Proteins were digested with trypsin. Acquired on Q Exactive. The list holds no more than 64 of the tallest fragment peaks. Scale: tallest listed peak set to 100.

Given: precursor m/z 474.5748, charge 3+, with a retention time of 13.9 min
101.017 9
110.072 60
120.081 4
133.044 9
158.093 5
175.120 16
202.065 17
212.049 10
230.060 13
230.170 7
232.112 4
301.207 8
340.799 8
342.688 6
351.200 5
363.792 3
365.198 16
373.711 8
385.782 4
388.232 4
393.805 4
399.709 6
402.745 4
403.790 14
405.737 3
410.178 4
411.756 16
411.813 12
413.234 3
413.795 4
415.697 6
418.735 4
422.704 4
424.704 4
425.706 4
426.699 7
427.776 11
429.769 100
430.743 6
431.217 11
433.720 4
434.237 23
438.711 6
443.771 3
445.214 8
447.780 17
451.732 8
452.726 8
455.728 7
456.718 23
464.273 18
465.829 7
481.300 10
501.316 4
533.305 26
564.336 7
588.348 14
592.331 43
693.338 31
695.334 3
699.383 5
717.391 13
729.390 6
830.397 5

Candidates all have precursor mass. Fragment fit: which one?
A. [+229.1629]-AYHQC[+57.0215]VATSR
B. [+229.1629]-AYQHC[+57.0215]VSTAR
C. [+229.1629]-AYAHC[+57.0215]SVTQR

The answer is [+229.1629]-AYQHC[+57.0215]VSTAR, option B. Count of matched b and y ions: 9 for A, 11 for B and 3 for C.

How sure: 0.99
Annotated peaks:
- imm. H, 110.072
- imm. C(cam), 133.044
- y1-NH3, 158.093
- y1, 175.120
- whole tag, 230.170
- b1, 301.207
- b4(2+), 365.198
- y4, 434.237
- b5(2+), 445.214
- b2, 464.273
- y5, 533.305
- a3, 564.336
- b3, 592.331
- y6, 693.338
- b4, 729.390
- y7, 830.397